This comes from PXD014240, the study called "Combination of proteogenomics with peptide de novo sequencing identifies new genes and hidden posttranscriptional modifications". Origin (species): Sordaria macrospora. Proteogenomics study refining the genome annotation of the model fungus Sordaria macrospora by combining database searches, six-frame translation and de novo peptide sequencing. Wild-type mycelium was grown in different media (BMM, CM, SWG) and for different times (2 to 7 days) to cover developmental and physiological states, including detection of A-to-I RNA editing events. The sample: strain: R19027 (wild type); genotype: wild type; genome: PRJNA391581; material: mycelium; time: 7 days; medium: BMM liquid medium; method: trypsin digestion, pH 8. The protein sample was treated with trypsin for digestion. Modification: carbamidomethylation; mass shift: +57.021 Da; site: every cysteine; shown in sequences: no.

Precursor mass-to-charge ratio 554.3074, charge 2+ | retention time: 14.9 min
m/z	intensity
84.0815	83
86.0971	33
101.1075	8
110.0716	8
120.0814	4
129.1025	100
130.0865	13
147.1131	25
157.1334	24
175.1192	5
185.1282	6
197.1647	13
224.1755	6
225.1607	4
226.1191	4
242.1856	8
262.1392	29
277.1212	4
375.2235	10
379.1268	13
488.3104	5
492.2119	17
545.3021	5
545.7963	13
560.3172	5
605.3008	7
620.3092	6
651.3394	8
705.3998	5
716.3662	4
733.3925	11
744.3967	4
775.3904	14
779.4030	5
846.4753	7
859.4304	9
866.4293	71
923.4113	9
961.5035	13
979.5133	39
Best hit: KLSQM[Dioxidation]ILDK [90%]
Modified residues: dioxidation on M5
Elemental formula: C47H86N12O16S
Share of listed intensity explained: 83%
Cleavages seen: 8 of 8
Order not fixed by the main ion series: none
Ion assignments: 84.0815 (immonium K-NH3), 86.0971 (immonium L/I), 101.1075 (a1), 129.1025 (y1-H2O), 130.0865 (y1-NH3), 147.1131 (y1), 224.1755 (b2-H2O), 225.1607 (b2-NH3), 242.1856 (b2), 262.1392 (y2), 277.1212 (int(M[Dioxidation]I)), 375.2235 (y3), 379.1268 (int(SQM[Dioxidation])), 488.3104 (y4), 492.2119 (int(LSQM[Dioxidation])), 545.3021 (precursor-H2O(2+)), 545.7963 (precursor-NH3(2+)), 620.3092 (b5), 651.3394 (y5), 705.3998 (a6), 716.3662 (b6-NH3), 733.3925 (b6), 779.4030 (y6), 846.4753 (b7), 866.4293 (y7), 961.5035 (b8), 979.5133 (y8)